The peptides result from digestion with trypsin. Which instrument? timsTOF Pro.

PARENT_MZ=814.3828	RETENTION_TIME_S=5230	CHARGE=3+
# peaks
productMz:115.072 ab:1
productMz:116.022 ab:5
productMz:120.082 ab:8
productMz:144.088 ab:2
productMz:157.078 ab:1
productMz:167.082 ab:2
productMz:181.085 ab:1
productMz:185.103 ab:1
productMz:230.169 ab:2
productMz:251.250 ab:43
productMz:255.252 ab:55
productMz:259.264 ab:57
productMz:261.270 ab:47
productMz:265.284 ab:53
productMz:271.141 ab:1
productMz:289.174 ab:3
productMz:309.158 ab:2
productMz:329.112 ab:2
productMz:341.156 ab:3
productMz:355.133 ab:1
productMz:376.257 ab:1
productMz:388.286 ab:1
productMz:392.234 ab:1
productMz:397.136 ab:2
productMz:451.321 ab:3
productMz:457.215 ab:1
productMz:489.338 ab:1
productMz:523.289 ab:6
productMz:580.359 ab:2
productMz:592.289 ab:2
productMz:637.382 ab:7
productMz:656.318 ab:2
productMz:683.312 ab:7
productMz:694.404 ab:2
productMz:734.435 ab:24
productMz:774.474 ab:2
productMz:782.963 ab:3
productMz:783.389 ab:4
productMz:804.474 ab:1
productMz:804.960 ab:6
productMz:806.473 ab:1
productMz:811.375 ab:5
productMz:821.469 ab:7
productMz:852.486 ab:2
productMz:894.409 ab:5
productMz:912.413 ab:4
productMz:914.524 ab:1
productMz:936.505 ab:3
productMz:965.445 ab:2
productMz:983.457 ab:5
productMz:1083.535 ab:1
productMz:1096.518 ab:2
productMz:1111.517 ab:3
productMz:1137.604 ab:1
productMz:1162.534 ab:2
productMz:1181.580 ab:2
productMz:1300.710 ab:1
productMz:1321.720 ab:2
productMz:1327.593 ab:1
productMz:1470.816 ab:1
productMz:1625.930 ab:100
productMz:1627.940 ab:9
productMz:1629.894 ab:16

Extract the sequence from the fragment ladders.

For precursor m/z 814.3828 and charge 3+: neutral mass 2440.127 Da.

For the y series, read from the C-terminus and start from water plus a proton (19.018):
y1 451.321: +432.303 = K(+304.21)
y2 580.359: +129.038 = E
y3 637.382: +57.023 = G
y4 734.435: +97.053 = P
y5 821.469: +87.034 = S
y6 936.505: +115.036 = D
y7 1096.518: +160.013 = C(+57.02)
Subtract the last y ion from the whole peptide (MH+): 1344.62 = a gap that this step does not resolve

The b-ion series, read from the N-terminus, with a start of 1.007 (one proton):
b2 523.289: +522.282 = maybe A + M(+15.99), or M + S, after taking off the terminal +304.21; order not shown
b3 683.312: +160.023 = C(+57.02)
b4 811.375: +128.063 = Q
b5 912.413: +101.038 = T
b6 983.457: +71.044 = A
b7 1111.517: +128.060 = Q

Joining the ladders at b 1111.517 and y 1096.518: 234.11 = maybe A + Y, or F + S, or H + P; order not shown

These steps get as far as <522.282>C[Carbamidomethyl]QTAQ<234.11>C[Carbamidomethyl]DSPGEK[TMTpro], leaving the gaps open.

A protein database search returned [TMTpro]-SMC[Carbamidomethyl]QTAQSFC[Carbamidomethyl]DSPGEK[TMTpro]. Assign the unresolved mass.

The gap of 522.282 is [TMTpro]-SM, calculated 522.280.
The gap of 234.11 is SF, calculated 234.100.
The peptide's calculated mass is 2440.132 Da.

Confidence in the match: 0.99
Fragment annotation:
y1 451.321
y2 580.359
y3 637.382
y4 734.435
y5 821.469
y6 936.505
y7 1096.518
b2 523.289
b3 683.312
b4 811.375
b5 912.413
b6 983.457
b7 1111.517
b5-18 894.409
b6-18 965.445
b9-18 1327.593
imm(F) 120.082